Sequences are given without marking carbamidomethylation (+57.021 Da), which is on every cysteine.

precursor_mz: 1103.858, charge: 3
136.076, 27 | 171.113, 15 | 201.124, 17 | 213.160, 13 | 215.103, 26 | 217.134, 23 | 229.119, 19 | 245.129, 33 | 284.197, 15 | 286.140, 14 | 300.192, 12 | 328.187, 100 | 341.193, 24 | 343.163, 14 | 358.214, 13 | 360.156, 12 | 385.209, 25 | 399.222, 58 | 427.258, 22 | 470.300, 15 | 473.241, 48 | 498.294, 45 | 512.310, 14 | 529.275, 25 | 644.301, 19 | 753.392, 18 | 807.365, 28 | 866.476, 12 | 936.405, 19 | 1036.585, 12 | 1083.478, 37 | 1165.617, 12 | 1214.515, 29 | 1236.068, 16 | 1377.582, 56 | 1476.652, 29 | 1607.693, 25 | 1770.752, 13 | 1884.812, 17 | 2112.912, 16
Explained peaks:
- 341.193: y3
- 529.275: y5
- 644.301: y6
- 807.365: y7
- 936.405: y8
- 1083.478: y9
- 1214.515: y10
- 1377.582: y11
- 1476.652: y12
- 1607.693: y13
- 1770.752: y14
- 1884.812: y15
- 2112.912: y17
- 215.103: b2
- 328.187: b3
- 427.258: b4
- 498.294: b5
- 300.192: a3
- 470.300: a5
- 171.113: int(VA)
- 201.124: int(DI-CO)
- 213.160: int(IV)
- 217.134: int(PF-CO)
- 229.119: int(DI)
- 245.129: int(PF)
- 284.197: int(IVA)
- 343.163: int(IND)
- 358.214: int(PFI)
- 360.156: int(DPF)
- 399.222: int(DIVA)
- 473.241: int(DPFI)
- 136.076: immonium Y
Peptide call: VDIVAINDPFIDLNYMVYMFQ(deam)YDSTHGK
Est. probability: 99%
PTMs: deamidation on Q21 | Calculated mass: 3308.5410 Da | Bonds covered: 17 of 27 | Neutral mass: 3308.552 Da | Stretches of unproven order: V1-D2, I6-I11, D12-L13, S24-T25, H26-K28

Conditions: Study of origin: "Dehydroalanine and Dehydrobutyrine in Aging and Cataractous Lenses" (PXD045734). Material from Homo sapiens was analysed. Recorded for this sample: material: lens fiber cells; extract: urea-soluble fraction. enzyme=trypsin. Tandem mass spectra were obtained on Q Exactive by means of HCD fragmentation.